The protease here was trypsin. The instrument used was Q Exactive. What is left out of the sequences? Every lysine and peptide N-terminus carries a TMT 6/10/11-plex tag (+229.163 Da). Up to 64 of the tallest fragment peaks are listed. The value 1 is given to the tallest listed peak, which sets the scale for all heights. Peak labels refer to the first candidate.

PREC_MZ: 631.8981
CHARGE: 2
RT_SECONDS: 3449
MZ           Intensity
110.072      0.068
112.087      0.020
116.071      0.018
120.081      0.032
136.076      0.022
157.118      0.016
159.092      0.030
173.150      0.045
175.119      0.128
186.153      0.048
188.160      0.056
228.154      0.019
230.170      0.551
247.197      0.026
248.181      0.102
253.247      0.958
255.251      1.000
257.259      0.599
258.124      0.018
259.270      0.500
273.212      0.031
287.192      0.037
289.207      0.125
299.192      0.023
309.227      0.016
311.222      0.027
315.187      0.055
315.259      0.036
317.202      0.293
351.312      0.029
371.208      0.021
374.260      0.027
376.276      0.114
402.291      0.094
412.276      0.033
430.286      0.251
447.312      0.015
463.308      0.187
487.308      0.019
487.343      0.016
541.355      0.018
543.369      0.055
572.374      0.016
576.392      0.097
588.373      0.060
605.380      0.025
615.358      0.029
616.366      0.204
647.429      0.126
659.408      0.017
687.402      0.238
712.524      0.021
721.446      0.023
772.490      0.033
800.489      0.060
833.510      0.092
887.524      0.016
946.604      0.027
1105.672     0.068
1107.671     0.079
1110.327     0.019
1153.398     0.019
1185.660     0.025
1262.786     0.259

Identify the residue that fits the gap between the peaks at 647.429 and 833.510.
The residue matching the gap of 186.081 is tryptophan (W), residue mass 186.079.

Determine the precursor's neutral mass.
1261.782 Da, the result of (m/z minus 1.00728) times 2.

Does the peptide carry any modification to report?
No, none.

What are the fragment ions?
376.276  y1 +K
463.308  y2 +S
576.392  y3 +L
647.429  y4 +A
833.510  y5 +W
430.286  b2 +TV
616.366  b3 +W
687.402  b4 +A
800.489  b5 +L
887.524  b6 +S
412.276  b2-18
402.291  a2
588.373  a3
659.408  a4
772.490  a5
1262.786  precursor
371.208  int(WAL)
159.092  imm. W
230.170  whole tag

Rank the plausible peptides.
TVWALSK
How sure: 98%

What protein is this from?
K(+) efflux antiporter 2 (KIW84_033671, A0A9D4XWH9, Pisum sativum), residues 1080 to 1086; the same sequence is also encoded elsewhere (other genes: 1).